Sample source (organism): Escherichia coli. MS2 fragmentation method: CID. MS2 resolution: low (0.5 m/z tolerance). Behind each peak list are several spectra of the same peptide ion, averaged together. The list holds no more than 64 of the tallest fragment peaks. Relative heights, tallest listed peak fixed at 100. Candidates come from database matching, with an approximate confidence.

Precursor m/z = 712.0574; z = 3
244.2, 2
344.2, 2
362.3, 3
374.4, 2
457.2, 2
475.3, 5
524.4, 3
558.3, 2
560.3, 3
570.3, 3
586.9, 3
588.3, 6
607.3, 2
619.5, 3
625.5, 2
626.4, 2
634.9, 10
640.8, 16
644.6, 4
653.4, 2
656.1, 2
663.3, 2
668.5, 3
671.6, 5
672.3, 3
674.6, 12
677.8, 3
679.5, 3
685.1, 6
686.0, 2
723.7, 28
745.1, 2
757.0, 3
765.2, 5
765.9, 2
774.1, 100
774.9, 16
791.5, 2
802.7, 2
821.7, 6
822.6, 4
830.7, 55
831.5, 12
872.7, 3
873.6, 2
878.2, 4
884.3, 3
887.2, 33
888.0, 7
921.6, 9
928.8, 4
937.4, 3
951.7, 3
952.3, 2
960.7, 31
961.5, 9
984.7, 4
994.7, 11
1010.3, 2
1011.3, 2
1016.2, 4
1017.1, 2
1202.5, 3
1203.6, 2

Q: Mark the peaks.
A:
y14^2: 774.1
y15^2: 830.7
y16^2: 887.2
y17^2: 960.7
y13^2: 723.7
y17^3: 640.8
y6 or y18^3: 674.6
b18^2: 994.7
y17-H2O^3: 634.9
b5: 588.3
b4: 475.3
y11^2: 644.6
b5-H2O: 570.3
b16^2: 872.7
b3: 362.3
b4-H2O: 457.2
y2: 244.2

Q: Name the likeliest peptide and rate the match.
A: LTM(ox)LLTGTDNIRDVIAFPK (confidence 99%)